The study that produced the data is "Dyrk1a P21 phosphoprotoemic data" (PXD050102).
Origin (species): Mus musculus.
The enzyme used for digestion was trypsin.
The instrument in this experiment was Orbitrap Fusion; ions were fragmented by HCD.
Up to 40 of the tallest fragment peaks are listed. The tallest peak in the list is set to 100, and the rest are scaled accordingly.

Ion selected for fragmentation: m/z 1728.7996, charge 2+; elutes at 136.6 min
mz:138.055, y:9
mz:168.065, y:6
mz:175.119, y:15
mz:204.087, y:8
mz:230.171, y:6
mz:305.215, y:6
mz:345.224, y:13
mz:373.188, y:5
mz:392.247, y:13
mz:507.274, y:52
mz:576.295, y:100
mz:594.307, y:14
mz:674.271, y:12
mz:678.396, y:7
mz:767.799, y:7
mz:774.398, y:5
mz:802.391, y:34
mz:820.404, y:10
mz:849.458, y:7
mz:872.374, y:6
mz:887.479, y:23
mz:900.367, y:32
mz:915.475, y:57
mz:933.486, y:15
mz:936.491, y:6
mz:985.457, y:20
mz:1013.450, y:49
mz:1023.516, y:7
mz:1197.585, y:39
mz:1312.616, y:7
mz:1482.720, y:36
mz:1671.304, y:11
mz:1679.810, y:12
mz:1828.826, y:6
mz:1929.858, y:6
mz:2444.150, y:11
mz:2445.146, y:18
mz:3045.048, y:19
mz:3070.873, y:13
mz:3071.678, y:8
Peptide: (+304.21)-SDS(+79.97)PEIPFQAATGSSDGLDSSSSGNSFVGLR 99%
Matched intensity: 78%; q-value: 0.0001; Observed mass: 3455.585 Da; Order not shown by the fragments: P4-E5, P7-T12, G13-D16, G17-L18, G24-N25, S26-V28, G29-L30
Fragment annotation: 175.119 is y1; 345.224 is y3; 678.396 is y6; 849.458 is y8; 936.491 is y9; 1023.516 is y10; 1197.585 is y12; 1312.616 is y13; 1482.720 is y15; 1828.826 is y19; 2444.150 is y25; 392.247 is b1; 507.274 is b2; 674.271 is b3; 900.367 is b5; 1013.450 is b6; 576.295 is b3-98; 802.391 is b5-98; 915.475 is b6-98; 872.374 is a5; 985.457 is a6; 1679.810 is parent-98^2; 373.188 is internal PFQ; 305.215 is whole tag; 2445.146 is y25 13C